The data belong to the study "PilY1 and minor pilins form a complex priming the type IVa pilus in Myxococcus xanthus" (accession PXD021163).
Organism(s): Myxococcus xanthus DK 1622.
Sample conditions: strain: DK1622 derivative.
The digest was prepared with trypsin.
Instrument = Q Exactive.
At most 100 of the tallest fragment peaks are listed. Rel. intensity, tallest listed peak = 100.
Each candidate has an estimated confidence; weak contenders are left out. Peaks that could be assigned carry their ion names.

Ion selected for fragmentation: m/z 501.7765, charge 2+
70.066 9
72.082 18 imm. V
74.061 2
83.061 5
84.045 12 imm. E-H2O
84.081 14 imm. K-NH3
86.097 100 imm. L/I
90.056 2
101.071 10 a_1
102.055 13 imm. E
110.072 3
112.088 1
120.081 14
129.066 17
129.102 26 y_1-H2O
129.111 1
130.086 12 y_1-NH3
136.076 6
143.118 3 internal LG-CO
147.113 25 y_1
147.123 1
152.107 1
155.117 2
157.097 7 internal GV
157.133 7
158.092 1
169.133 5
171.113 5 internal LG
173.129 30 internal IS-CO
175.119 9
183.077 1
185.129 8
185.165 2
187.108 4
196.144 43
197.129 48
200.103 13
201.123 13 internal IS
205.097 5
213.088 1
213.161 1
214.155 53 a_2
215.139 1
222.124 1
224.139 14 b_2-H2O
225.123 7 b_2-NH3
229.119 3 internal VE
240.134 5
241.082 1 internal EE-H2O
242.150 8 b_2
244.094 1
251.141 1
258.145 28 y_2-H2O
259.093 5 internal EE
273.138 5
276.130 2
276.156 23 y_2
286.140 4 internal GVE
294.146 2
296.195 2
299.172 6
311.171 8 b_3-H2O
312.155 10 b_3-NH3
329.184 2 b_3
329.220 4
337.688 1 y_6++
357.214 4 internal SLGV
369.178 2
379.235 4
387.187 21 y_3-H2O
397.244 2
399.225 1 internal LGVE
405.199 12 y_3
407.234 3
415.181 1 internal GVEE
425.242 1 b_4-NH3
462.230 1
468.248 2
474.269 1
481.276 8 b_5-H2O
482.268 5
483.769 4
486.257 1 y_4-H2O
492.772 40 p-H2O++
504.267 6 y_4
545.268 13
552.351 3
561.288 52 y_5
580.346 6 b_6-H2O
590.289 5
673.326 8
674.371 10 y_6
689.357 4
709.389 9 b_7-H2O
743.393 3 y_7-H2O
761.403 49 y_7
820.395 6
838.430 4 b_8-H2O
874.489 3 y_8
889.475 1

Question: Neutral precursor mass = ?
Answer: Mass (neutral) 1001.538 Da, computed as (m/z − 1.00728) × 2.

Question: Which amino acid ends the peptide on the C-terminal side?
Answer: K, lysine.

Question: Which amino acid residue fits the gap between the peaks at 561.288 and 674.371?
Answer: Spacing 113.083 -> leucine or isoleucine (L/I), residue mass 113.084.

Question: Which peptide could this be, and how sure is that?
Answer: QISLGVEEK
ID confidence: 99%
Alternative assignments: -